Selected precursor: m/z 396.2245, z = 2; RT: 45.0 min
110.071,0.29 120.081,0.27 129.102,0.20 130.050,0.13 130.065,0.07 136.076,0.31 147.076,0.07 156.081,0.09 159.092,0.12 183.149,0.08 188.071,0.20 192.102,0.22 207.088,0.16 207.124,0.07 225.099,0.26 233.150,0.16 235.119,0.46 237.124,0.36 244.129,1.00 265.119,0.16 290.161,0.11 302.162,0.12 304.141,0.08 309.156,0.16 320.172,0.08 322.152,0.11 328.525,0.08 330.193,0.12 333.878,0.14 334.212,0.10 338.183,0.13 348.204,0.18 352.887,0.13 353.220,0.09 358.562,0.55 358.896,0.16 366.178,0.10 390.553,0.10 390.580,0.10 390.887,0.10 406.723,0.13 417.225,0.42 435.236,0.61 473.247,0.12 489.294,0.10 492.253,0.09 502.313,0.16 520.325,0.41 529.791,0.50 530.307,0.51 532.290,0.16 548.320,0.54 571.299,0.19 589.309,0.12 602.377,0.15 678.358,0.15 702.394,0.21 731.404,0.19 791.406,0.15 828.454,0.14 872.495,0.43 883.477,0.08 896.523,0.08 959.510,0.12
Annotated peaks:
  147.076 y1 +Q
  244.129 y2 +P
  225.099 b2 +HS
  322.152 b3 +P
  435.236 b4 +L
  548.320 b5 +L
  130.050 y1-NH3
  207.088 b2-H2O
  304.141 b3-H2O
  417.225 b4-H2O
  530.307 b5-H2O
  520.325 a5
  110.071 immonium H
Best match: HSPLLPQ (0.65) or IPHSLPGA (0.15)
More than one sequence is compatible with the scan.

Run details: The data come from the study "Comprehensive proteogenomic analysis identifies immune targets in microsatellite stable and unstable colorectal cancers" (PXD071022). Source species: Homo sapiens. The analysis was done without digesting the sample with a protease. The instrument was Orbitrap Ascend.